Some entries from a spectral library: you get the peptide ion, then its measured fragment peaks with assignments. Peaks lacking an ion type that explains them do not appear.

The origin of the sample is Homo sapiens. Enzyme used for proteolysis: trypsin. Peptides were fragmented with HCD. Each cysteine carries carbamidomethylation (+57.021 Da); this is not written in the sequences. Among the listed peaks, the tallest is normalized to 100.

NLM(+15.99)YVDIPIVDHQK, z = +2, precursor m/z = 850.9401
mz=110.072; intensity=5; annotation=Imm-H / mz=129.102; intensity=7; annotation=y1-H2O / mz=136.076; intensity=33; annotation=Imm-Y / mz=147.113; intensity=7; annotation=y1 / mz=200.139; intensity=23; annotation=a2 / mz=228.134; intensity=28; annotation=b2 /
mz=229.118; intensity=5; annotation=internal DI / mz=261.127; intensity=4; annotation=internal LM(+15.99) / mz=283.111; intensity=15; annotation=internal M(+15.99)Y-CO / mz=311.106; intensity=6; annotation=internal M(+15.99)Y / mz=311.171; intensity=17; annotation=b3-CH4SO / mz=375.169; intensity=69; annotation=b3 /
mz=410.175; intensity=7; annotation=internal M(+15.99)YV / mz=412.230; intensity=23; annotation=y3 / mz=425.239; intensity=5; annotation=internal VDIP / mz=525.200; intensity=8; annotation=internal M(+15.99)YVD / mz=527.258; intensity=15; annotation=y4 / mz=538.235; intensity=8; annotation=b4 /
mz=562.297; intensity=5; annotation=internal PIVDH / mz=626.325; intensity=5; annotation=y5 / mz=690.357; intensity=4; annotation=internal PIVDHQ / mz=737.379; intensity=5; annotation=y12++ / mz=818.453; intensity=6; annotation=y7-H2O / mz=818.945; intensity=5; annotation=precursor-CH4SO++ /
mz=836.463; intensity=100; annotation=y7 / mz=949.548; intensity=21; annotation=y8 / mz=1064.573; intensity=37; annotation=y9 / mz=1163.645; intensity=30; annotation=y10 / mz=1326.708; intensity=32; annotation=y11
Conf.: 0.99